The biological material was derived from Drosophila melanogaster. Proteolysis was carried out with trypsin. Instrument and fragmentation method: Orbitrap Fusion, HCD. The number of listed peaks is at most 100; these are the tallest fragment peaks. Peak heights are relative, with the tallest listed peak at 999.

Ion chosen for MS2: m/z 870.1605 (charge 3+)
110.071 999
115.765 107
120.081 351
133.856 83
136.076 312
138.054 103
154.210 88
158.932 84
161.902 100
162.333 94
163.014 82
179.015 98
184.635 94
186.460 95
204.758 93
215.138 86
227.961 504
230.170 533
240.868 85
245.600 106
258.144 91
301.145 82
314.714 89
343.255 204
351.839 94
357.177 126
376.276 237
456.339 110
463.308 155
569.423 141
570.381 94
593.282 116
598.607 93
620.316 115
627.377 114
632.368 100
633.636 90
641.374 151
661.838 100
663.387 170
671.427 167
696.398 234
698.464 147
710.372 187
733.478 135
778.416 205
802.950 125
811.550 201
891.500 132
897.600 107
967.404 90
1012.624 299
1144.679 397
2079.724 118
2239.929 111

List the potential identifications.
[+229.1629]-VLQTLIDHGANVNLIDAESK[+229.1629]
Probability correct: 98%
Could also be: none close

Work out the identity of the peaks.
110.071 = imm H, 230.170 = tag ion, 376.276 = y1, 463.308 = y2, 570.381 = b3, 663.387 = y4, 671.427 = b4, 696.398 = b11++, 778.416 = y5, 802.950 = b13++, 891.500 = y6, 897.600 = b6, 1012.624 = b7

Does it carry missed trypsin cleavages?
The peptide contains none.

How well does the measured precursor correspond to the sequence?
The error is -1.6 ppm, given a calculated m/z of 870.1619.